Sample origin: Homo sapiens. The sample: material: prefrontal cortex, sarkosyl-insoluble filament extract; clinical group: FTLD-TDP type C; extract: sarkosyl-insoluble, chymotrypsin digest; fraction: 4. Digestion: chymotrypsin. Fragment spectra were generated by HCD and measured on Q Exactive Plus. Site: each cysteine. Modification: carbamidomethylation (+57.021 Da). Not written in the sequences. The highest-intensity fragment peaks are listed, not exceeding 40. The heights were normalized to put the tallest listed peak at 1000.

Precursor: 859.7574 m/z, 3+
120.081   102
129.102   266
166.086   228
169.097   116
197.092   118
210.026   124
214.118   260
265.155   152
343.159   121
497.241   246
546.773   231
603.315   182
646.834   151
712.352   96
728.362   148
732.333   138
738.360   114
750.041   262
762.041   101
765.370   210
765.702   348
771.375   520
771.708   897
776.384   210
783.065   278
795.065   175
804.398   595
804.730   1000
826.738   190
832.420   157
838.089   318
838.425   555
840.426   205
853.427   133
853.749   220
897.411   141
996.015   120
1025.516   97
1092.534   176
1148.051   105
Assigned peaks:
| m/z | ion |
|---|---|
| 166.086 | y1 |
| 265.155 | y2 |
| 897.411 | y8 |
| 1025.516 | y9 |
| 996.015 | y17^2 |
| 214.118 | b2 |
| 343.159 | b3 |
| 497.241 | b8^2 |
| 1092.534 | b9 |
| 546.773 | b9^2 |
| 603.315 | b10^2 |
| 646.834 | b11^2 |
| 712.352 | b12^2 |
| 765.370 | y6-18 |
| 197.092 | b2-17 |
| 832.420 | b14-17^2 |
| 1148.051 | b20-18^2 |
| 853.749 | parent-18^3 |
| 120.081 | imm. F |
Top candidate: VNEEDHLRVISMEKGGNM[Oxidation]KEVF
Estimated confidence: high, 90%
Could also be: -
Intensity explained: 32%
Backbone bonds with an ion: 12 of 21
Protein: Creatine kinase M-type (CKM, P06732)
Position in protein: 229-250
Protein's organism: Homo sapiens
Observed mass: 2576.250 Da